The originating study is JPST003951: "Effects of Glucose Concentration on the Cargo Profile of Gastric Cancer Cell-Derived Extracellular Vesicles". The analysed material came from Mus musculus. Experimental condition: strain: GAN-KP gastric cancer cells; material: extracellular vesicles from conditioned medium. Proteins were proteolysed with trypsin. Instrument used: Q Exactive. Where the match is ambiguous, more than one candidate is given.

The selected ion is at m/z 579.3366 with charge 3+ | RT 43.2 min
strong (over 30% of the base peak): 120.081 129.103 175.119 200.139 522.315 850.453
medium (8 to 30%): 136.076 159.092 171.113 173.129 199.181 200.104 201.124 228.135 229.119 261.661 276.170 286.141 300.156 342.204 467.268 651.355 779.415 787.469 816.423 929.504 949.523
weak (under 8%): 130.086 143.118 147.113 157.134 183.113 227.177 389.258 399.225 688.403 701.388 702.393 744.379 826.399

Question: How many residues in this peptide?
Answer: It has 15 residues.

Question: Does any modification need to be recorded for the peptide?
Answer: No.

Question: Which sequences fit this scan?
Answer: FKILDAVVAQEPLHR
Confidence in the match: 0.99
Other possibilities: none

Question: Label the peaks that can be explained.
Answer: 120.081 -> imm F, 143.118 -> int(AV-CO), 171.113 -> int(AV), 175.119 -> y1, 199.181 -> int(IL-CO), 200.104 -> int(AQ), 201.124 -> int(LD-CO), 227.177 -> int(IL), 229.119 -> int(LD), 261.661 -> y4 2+, 276.170 -> b2, 286.141 -> int(DAV), 300.156 -> int(LDA), 342.204 -> int(ILD), 389.258 -> b3, 399.225 -> int(LDAV), 522.315 -> y4, 651.355 -> y5, 688.403 -> b6, 779.415 -> y6, 787.469 -> b7, 850.453 -> y7, 949.523 -> y8

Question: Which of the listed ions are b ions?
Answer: b2, b3, b6 and b7.

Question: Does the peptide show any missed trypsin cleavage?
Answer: Yes, 1: after K2.

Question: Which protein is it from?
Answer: 116 kDa U5 small nuclear ribonucleoprotein component (Eftud2, O08810), residues 788 to 802.